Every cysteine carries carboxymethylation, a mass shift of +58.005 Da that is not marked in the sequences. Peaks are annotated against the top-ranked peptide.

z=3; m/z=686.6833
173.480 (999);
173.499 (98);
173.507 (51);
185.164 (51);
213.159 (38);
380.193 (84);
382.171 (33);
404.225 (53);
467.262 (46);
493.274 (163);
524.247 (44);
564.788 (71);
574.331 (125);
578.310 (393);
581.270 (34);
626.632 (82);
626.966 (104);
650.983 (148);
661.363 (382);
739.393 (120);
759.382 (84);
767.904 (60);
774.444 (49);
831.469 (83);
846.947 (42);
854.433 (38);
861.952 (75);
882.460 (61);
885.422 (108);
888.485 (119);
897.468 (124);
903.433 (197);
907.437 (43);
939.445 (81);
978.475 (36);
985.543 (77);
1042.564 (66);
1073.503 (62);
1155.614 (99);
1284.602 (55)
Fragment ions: [(404.225, "y(4)"), (574.331, "y(6) +GI"), (661.363, "y(7) +S"), (774.444, "y(8) +I"), (831.469, "y(9) +G"), (888.485, "y(10) +G"), (985.543, "y(11) +P"), (493.274, "y(11)++"), (1042.564, "y(12) +G"), (1155.614, "y(13) +P[+15.9949]"), (578.310, "y(13)++"), (739.393, "y(17)++"), (767.904, "y(18)++ +G"), (524.247, "b(6)"), (581.270, "b(7) +G"), (903.433, "b(11)"), (1073.503, "b(13) +P[+15.9949]G"), (1284.602, "b(16) +PGG"), (885.422, "b(11)-H2O"), (380.193, "internal PGPQ"), (382.171, "internal P[+15.9949]GPGG")]
Match: GSPGPQGPPGAP[+15.9949]GPGGISGITGAR (40%); else another sequence or form (60%)
Precursor neutral mass: 2057.028 Da

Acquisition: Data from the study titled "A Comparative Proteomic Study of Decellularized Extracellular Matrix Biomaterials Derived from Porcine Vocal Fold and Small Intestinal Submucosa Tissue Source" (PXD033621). Organism: Sus scrofa. The sample: material: vocal fold; treatment: native (not decellularized). Enzyme: trypsin. Measurements were performed with Orbitrap Fusion as the instrument.